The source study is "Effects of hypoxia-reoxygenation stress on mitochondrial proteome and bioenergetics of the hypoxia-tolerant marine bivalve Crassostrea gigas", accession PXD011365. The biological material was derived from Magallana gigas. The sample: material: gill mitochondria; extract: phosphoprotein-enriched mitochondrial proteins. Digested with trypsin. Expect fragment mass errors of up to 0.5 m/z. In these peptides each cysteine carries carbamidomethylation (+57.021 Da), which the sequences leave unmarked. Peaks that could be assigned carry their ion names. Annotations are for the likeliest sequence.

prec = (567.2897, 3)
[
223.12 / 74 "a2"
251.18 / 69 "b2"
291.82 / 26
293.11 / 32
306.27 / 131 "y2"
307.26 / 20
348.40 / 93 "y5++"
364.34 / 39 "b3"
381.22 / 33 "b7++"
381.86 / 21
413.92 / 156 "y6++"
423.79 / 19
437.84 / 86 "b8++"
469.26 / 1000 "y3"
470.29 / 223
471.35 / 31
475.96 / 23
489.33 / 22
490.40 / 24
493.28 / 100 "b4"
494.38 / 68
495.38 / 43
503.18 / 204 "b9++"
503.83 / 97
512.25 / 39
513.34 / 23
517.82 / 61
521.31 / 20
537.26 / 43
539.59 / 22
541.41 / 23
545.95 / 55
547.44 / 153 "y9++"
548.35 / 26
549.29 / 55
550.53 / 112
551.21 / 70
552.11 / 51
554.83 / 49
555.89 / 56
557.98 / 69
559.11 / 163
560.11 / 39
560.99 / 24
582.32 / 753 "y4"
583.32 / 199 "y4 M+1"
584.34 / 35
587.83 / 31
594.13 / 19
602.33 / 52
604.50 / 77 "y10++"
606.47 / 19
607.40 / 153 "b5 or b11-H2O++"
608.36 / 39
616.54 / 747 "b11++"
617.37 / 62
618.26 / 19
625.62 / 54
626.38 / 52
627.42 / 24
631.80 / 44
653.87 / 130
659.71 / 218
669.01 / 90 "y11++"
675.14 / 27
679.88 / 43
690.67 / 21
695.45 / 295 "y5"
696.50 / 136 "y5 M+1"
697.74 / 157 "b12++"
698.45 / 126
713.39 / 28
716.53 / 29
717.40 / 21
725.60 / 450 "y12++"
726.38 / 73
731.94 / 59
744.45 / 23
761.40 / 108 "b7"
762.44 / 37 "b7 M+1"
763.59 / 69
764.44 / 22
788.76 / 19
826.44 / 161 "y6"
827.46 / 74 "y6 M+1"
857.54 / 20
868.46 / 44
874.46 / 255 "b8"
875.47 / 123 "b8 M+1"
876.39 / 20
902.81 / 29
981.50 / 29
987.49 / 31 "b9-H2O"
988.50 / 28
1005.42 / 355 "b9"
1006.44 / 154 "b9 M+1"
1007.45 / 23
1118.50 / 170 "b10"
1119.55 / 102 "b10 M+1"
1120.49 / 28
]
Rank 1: SYLENPGLMLLYMR
Match confidence: almost certain, 99%
Mods: none; Chemical formula: C77H122N18O21S2; Bond coverage: 10 of 13; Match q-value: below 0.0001; Neutral mass: 1698.847 Da; Stretches of unproven order: S1-Y2, P6-G7, M13-R14